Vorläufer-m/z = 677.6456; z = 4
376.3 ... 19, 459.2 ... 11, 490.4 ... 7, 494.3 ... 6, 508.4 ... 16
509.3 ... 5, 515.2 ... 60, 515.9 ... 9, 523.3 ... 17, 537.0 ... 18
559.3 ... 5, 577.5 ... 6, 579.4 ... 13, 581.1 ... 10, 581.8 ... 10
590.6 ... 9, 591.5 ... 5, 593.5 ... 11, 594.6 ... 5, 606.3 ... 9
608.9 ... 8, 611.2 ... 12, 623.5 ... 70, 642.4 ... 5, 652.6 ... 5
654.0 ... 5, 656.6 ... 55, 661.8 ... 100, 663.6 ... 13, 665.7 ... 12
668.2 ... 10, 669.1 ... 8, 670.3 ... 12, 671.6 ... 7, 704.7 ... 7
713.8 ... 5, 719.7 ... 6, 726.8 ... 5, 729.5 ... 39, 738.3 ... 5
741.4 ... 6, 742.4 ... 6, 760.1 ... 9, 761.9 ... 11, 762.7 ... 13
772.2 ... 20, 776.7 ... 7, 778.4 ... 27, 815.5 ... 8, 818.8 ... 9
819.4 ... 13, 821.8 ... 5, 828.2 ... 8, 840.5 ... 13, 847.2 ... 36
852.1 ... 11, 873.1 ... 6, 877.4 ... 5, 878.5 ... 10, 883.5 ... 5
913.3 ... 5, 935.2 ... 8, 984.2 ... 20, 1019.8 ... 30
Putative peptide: (+229.16)-FISPFGHGLK(+229.16)PLDVAFM(+15.99)K(+229.16)
Certainty: firm
Mods: a TMT 6/10/11-plex tag on the N-terminus, a TMT 6/10/11-plex tag on K10, oxidation on M17 and a TMT 6/10/11-plex tag on K18
Precursor mass error: -0.3 ppm
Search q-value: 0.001
Protein match: Septin-2 (SEPTIN2, Q15019)
Measured neutral mass: 2706.553 Da
Cleavage: one end was not made by the enzyme
Residues whose order the peaks leave open: F1-I2, P4-G6, P11-D13
Labelled peaks: 623.5 [b13^3]; 515.2 [b10^3]; 656.6 [b14^3]; 729.5 [b16^3]; 847.2 [y11^2]; 1019.8 [b15^2]; 984.2 [b14^2]; 376.3 [y1]; 537.0 [b8^2]; 523.3 [y2]; 508.4 [b7^2 or y9^3]; 840.5 [y5]; 670.3 [y3]; 593.5 [b9^2]; 761.9 [y9^2]; 878.5 [b6]; 818.8 [y10^2]; 490.4 [b2]; 741.4 [y4]; 577.5 [b3]

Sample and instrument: Sample from Homo sapiens. Recorded for this sample: fraction: 18. For digestion, trypsin was used. Spectra were recorded on Orbitrap Fusion Lumos using CID fragmentation. Fragment masses are of low resolution, good to about 0.5 m/z.